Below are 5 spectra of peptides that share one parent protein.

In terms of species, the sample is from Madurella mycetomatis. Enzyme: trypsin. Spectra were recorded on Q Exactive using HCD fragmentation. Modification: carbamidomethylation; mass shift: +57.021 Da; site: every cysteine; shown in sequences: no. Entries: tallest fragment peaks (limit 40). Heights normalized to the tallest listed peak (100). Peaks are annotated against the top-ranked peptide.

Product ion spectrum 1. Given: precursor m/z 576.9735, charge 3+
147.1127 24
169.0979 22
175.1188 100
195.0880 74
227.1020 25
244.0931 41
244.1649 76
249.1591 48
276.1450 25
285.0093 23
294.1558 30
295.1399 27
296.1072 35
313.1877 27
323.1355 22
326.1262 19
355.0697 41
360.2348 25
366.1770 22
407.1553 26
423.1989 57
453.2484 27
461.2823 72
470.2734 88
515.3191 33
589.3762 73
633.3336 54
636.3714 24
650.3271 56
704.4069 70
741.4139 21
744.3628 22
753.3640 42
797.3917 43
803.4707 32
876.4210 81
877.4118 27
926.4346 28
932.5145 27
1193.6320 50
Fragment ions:
| m/z | ion |
|---|---|
| 175.1188 | y1 |
| 360.2348 | y3 |
| 461.2823 | y4 |
| 589.3762 | y5 |
| 704.4069 | y6 |
| 803.4707 | y7 |
| 932.5145 | y8 |
| 1193.6320 | y11 |
| 195.0880 | b2 |
| 294.1558 | b3 |
| 423.1989 | b4 |
| 650.3271 | b7 |
| 797.3917 | b8 |
| 926.4346 | b9 |
| 276.1450 | b3-H2O |
Hits:
1. HGVEIGGFEVDKTGKR - 0.99

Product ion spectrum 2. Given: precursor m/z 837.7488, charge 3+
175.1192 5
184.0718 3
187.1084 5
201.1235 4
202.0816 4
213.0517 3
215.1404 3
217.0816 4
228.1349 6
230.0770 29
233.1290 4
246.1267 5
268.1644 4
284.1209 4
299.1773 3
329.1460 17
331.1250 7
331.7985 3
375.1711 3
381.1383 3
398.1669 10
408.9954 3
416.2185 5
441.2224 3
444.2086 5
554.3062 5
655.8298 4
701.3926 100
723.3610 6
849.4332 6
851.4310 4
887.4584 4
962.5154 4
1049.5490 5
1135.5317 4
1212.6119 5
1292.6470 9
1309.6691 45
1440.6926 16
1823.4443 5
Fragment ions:
| m/z | ion |
|---|---|
| 175.1192 | y1 |
| 441.2224 | y3 |
| 554.3062 | y4 |
| 849.4332 | y7 |
| 962.5154 | y8 |
| 1049.5490 | y9 |
| 1212.6119 | y10 |
| 1309.6691 | y11 |
| 1440.6926 | y12 |
| 230.0770 | b2 |
| 329.1460 | b3 |
| 416.2185 | y7-H2O^2 |
| 1292.6470 | y11-NH3 |
| 213.0517 | b2-NH3 |
| 398.1669 | b4-H2O |
| 202.0816 | a2 |
| 187.1084 | int VS |
| 201.1235 | int SL |
| 215.1404 | int LT |
| 217.0816 | int TD |
| 228.1349 | int NI |
| 331.1250 | int TDN |
| 444.2086 | int LTDN |
Hits:
1. NDVSVLTDNIMPYSLTGHIHER - 0.99

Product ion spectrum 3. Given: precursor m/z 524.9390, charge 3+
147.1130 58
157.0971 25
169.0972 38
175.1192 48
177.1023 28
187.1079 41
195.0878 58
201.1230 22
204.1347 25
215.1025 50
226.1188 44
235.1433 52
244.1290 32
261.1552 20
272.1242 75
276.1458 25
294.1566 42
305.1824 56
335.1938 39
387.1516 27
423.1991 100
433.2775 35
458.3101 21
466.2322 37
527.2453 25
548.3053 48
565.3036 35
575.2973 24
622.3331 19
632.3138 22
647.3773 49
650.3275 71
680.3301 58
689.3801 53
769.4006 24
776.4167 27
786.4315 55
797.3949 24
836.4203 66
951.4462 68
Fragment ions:
| m/z | ion |
|---|---|
| 147.1130 | y1 |
| 204.1347 | y2 |
| 305.1824 | y3 |
| 433.2775 | y4 |
| 548.3053 | y5 |
| 647.3773 | y6 |
| 776.4167 | y7 |
| 195.0878 | b2 |
| 294.1566 | b3 |
| 423.1991 | b4 |
| 650.3275 | b7 |
| 797.3949 | b8 |
| 187.1079 | y2-NH3 |
| 276.1458 | b3-H2O |
| 575.2973 | b6-H2O |
| 632.3138 | b7-H2O |
| 622.3331 | a7 |
| 769.4006 | a8 |
| 157.0971 | int GV |
| 215.1025 | int VD |
| 244.1290 | int DK |
Hits:
1. HGVEIGGFEVDKTGK - 0.99

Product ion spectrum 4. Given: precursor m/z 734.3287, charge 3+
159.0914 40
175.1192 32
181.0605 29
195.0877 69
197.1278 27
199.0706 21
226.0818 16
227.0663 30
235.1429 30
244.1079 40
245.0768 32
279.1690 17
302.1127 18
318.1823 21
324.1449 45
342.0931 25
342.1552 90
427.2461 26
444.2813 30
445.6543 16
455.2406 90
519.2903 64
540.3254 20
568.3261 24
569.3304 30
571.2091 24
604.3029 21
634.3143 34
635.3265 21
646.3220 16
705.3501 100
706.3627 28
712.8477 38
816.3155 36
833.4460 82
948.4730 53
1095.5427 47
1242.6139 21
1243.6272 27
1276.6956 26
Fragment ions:
| m/z | ion |
|---|---|
| 175.1192 | y1 |
| 519.2903 | y5 |
| 634.3143 | y6 |
| 705.3501 | y7 |
| 833.4460 | y8 |
| 948.4730 | y9 |
| 1095.5427 | y10 |
| 1242.6139 | y11 |
| 245.0768 | b2 |
| 227.0663 | b2-H2O |
| 342.0931 | b3-H2O |
| 159.0914 | W immonium |
| 1243.6272 | y11 M+1 |
Hits:
1. EDDENLGWFFDKADGSVTR - 0.99

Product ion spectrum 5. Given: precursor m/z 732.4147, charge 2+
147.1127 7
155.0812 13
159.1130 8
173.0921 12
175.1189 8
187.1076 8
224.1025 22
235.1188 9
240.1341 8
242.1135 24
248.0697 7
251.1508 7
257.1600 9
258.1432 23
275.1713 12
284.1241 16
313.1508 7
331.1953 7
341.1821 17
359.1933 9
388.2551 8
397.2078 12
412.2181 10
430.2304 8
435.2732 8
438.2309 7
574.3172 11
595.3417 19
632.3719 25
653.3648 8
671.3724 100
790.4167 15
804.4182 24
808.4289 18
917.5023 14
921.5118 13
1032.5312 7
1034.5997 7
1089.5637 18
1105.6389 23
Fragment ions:
| m/z | ion |
|---|---|
| 147.1127 | y1 |
| 275.1713 | y2 |
| 388.2551 | y3 |
| 574.3172 | y5 |
| 671.3724 | y6 |
| 808.4289 | y7 |
| 921.5118 | y8 |
| 1034.5997 | y9 |
| 1105.6389 | y10 |
| 173.0921 | b2 |
| 359.1933 | b4 |
| 430.2304 | b5 |
| 257.1600 | y2-H2O |
| 258.1432 | y2-NH3 |
| 653.3648 | y6-H2O |
| 790.4167 | y7-H2O |
| 155.0812 | b2-H2O |
| 242.1135 | b3-H2O |
| 341.1821 | b4-H2O |
| 412.2181 | b5-H2O |
| 331.1953 | a4 |
| 159.1130 | int SV-CO |
| 187.1076 | int SV |
| 235.1188 | int HP |
| 251.1508 | int IH |
| 284.1241 | int PGE |
| 397.2078 | int PGEL |
| 435.2732 | int AIIH |
Hits:
1. ATSVAIIHPGELQK - 0.99

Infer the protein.
Protein arg-6, mitochondrial (MMYC01_207292, A0A175VYM0).

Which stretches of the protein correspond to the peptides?
ATSVAIIHPGELQK (304-317), EDDENLGWFFDKADGSVTR (439-457), NDVSVLTDNIMPYSLTGHIHER (736-757), HGVEIGGFEVDKTGK (827-841), HGVEIGGFEVDKTGKR (827-842).

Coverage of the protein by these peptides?
8%, that is 71 of 879 residues.